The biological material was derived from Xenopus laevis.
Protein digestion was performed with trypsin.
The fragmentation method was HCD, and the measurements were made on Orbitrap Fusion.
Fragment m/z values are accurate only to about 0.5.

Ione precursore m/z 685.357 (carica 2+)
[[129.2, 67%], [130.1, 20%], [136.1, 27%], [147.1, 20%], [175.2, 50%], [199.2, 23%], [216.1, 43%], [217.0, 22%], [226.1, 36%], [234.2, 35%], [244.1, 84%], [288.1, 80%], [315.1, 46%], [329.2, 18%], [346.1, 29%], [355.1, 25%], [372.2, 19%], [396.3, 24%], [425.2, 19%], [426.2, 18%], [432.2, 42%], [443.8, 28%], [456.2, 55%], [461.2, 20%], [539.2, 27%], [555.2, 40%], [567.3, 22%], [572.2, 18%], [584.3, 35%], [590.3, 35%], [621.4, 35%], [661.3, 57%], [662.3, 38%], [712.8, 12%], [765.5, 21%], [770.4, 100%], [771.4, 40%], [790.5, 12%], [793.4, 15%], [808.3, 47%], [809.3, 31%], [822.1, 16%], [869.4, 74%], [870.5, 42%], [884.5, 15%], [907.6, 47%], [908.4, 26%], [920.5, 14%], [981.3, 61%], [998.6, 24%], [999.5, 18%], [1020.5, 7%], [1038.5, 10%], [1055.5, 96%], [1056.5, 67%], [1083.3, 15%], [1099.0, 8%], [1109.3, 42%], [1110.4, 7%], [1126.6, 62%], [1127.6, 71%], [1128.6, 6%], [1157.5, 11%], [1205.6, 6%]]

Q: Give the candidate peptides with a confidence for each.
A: NEAGEVSVQPLAR
Conf.: confident

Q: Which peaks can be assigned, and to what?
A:
- 770.4: y7
- 1055.5: y10
- 244.1: b2
- 869.4: y8
- 1056.5: y10 isotope
- 1126.6: y11
- 456.2: y4
- 175.2: y1
- 315.1: b3
- 216.1: a2
- 870.5: y8 isotope
- 771.4: y7 isotope
- 226.1: b2-18
- 584.3: y5
- 355.1: b4-17
- 998.6: y9
- 567.3: y5-17
- 372.2: b4
- 999.5: y9 isotope
- 1038.5: y10-17